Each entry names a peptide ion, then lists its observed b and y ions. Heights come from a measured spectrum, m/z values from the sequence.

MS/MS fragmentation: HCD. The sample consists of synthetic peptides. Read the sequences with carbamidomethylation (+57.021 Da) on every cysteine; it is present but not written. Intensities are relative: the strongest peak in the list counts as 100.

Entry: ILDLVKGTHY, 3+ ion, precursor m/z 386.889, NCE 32
182.081 15 y1
227.175 6 b2
303.156 9 y5++
319.140 60 y2
342.202 43 b3
352.690 13 y6++
409.232 16 y7++
420.188 12 y3
466.745 34 y8++
477.209 59 y4
523.287 35 y9++
605.304 100 y5
704.373 52 y6
817.457 20 y7
932.484 20 y8

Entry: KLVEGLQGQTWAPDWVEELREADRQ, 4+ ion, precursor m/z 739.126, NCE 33
147.076 67 y1
242.186 3 b2
303.178 21 y2
341.255 6 b3
418.204 4 y3
444.238 5 y7++
470.297 5 b4
489.242 3 y4
508.760 3 y8++
527.319 3 b5
527.798 3 b10++
548.266 16 y13+++
573.281 6 y9++
618.284 4 y5
622.815 11 y10++
640.403 9 b6
656.356 3 b12++
715.855 45 y11++
768.461 9 b7
773.368 19 y12++
821.895 100 y13++
857.413 30 y14++
950.453 22 y15++
953.541 5 b9
1000.977 10 y16++
1054.589 8 b10
1093.517 4 y18++

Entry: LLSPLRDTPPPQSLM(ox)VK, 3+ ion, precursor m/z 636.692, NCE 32
147.113 10 y1
227.175 63 b2
246.181 11 y2
314.207 14 b3
361.199 2 y6++
393.217 14 y3
409.726 14 y7++
448.764 6 b8++
458.252 35 y8++
497.290 8 b9++
506.301 5 y4
506.778 30 y9++
545.816 7 b10++
593.333 19 y5
594.343 5 b11++
692.866 3 y12++
721.391 10 y6
749.408 4 y13++
795.472 6 b7
797.935 35 y14++
818.444 69 y7
841.451 100 y15++
881.482 3 b16++
896.520 41 b8
897.993 14 y16++
915.497 35 y8
1012.550 10 y9
1113.597 2 y10

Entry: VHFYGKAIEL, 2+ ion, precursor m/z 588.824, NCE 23
132.102 8 y1
237.135 81 b2
261.145 8 y2
374.229 2 y3
384.203 29 b3
402.214 2 b7++
445.266 4 y4
458.756 9 b8++
523.277 34 b9++
539.290 49 y9++
547.266 7 b4
630.382 10 y6
732.383 3 b6
793.445 30 y7
803.420 7 b7
916.504 27 b8
940.514 100 y8
1045.547 9 b9

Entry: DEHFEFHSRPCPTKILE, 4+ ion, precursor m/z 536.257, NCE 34
148.060 100 y1
245.077 12 b2
261.145 56 y2
382.136 46 b3
446.571 22 y11+++
471.691 5 b7++
495.594 23 y12+++
529.204 15 b4
547.569 7 b13+++
587.631 19 y14+++
590.267 16 b14+++
600.824 34 y10++
627.962 16 b15+++
633.317 20 y15+++
658.247 28 b5
669.353 25 y11++
721.799 12 b11++
742.888 7 y12++
805.315 11 b6
820.849 26 b13++
884.897 19 b14++

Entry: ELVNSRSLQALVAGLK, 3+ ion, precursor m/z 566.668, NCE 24
147.113 2 y1
243.134 18 b2
300.708 4 y6++
317.218 4 y3
336.226 4 y7++
342.202 4 b3
388.255 11 y4
400.255 7 y8++
450.251 2 b8++
456.797 1 y9++
487.324 23 y5
514.280 3 b9++
549.799 3 b10++
578.364 9 y11++
600.408 20 y6
621.880 29 y12++
671.445 40 y7
678.902 100 y13++
728.436 80 y14++
784.978 3 y15++
786.410 1 b7
799.504 20 y8
899.495 1 b8

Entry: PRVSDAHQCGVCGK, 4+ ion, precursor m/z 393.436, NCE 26
147.113 9 y1
182.586 5 y3++
204.134 21 y2
220.634 5 b4++
232.120 2 y4++
254.161 15 b2
255.133 3 b7+++
278.148 5 b5++
297.819 7 b8+++
340.646 1 y6++
351.163 9 b9+++
353.230 3 b3
364.165 100 y3
370.170 4 b10+++
382.196 19 b7++
404.676 2 y7++
440.262 2 b4
446.225 24 b8++
463.233 12 y4
473.205 6 y8++
491.894 10 y13+++
508.724 10 y9++
520.255 23 y5
526.241 20 b9++
554.751 80 b10++
566.237 8 y10++
604.285 11 b11++
609.753 8 y11++
626.326 27 b6
659.287 2 y12++
680.285 10 y6
763.385 10 b7
808.344 4 y7